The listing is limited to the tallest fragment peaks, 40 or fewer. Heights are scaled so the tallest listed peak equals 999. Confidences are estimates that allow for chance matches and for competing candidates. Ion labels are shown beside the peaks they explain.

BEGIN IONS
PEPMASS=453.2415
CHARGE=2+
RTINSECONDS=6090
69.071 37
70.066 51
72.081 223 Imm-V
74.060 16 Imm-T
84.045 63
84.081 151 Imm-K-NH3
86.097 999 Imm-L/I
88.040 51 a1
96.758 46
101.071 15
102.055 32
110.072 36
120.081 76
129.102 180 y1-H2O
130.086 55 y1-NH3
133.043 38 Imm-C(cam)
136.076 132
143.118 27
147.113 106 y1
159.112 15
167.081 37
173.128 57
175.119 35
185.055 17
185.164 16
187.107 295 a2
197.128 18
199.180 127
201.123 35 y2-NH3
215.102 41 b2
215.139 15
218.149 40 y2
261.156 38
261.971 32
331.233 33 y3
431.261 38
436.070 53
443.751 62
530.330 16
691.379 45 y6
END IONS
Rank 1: DVC(cam)TVLAK - 99%
Elemental formula: C38H68N10O13S
Monoisotopic mass: 904.4688 Da
Error: -0.4 ppm
Intensity explained: 68%
Protein: Charged multivesicular body protein 3 (TRIADDRAFT_50591, B3S2V6)
Stretches of unproven order: D1-V2, C3-V5

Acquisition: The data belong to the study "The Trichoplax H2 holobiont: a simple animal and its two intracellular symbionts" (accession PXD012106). Taxonomy: Trichoplax sp. H2. The sample: material: whole animals. For digestion, trypsin was used. The fragmentation method was HCD, and the measurements were made on Q Exactive.